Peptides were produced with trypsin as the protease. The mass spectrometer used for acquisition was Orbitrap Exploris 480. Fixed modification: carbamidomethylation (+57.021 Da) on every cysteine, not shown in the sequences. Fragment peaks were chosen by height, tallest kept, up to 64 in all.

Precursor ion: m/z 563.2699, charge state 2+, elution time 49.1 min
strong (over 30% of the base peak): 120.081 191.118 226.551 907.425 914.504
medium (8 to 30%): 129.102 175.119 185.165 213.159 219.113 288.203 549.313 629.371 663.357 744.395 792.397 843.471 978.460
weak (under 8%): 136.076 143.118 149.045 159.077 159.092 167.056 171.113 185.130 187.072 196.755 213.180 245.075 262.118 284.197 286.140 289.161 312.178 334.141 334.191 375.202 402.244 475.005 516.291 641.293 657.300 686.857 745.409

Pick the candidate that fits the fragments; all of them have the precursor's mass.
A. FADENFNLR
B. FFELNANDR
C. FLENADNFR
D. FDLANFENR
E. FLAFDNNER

A, sequence FADENFNLR.

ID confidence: confident
Matched peaks:
| m/z | ion |
|---|---|
| 120.081 | imm. F |
| 159.077 | int AD-CO |
| 175.119 | y1 |
| 187.072 | int AD |
| 191.118 | a2 |
| 219.113 | b2 |
| 245.075 | int DE |
| 262.118 | int NF |
| 288.203 | y2 |
| 334.141 | b3 |
| 375.202 | int FNL |
| 402.244 | y3 |
| 549.313 | y4 |
| 663.357 | y5 |
| 792.397 | y6 |
| 907.425 | y7 |
| 978.460 | y8 |
Looks chimeric with: VIAVDIVQNR, charge 2, m/z 563.83; its peaks: b2 213.159, b3 284.197, y2 289.161, y4 516.291, y5 629.371, y6 744.395, y7 843.471, y8 914.504